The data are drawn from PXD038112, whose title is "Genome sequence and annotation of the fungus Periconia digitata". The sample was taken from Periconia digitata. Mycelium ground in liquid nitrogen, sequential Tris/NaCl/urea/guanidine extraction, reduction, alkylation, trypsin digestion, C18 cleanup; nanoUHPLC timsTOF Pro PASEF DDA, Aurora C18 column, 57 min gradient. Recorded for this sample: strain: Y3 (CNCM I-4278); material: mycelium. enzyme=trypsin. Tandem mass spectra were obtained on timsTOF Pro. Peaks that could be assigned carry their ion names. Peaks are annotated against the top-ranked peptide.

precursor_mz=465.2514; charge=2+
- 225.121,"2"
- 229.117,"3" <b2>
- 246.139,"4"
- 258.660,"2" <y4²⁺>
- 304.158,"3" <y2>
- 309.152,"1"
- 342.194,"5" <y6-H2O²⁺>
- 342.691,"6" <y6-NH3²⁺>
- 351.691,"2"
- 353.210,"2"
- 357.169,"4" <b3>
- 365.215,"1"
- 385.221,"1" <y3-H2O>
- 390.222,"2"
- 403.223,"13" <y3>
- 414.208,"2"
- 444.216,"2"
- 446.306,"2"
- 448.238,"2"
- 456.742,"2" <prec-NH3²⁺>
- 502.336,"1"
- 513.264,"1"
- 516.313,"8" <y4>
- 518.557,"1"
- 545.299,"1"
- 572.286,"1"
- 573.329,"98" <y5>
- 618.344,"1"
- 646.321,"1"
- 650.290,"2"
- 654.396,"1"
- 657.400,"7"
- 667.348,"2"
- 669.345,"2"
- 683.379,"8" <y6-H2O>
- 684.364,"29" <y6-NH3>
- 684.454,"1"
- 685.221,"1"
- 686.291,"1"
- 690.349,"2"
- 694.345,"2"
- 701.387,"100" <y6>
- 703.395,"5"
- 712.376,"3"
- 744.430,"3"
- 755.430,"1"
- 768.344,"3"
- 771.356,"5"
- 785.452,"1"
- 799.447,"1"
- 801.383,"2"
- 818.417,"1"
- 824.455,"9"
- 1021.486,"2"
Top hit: DLQGLVER [99%]
Molecular formula: C39H68N12O14 | Theoretical neutral mass: 928.4978 Da | Explained intensity: 76% | Precursor neutral mass: 928.488 Da | Residues whose order the peaks leave open: D1-L2, E7-R8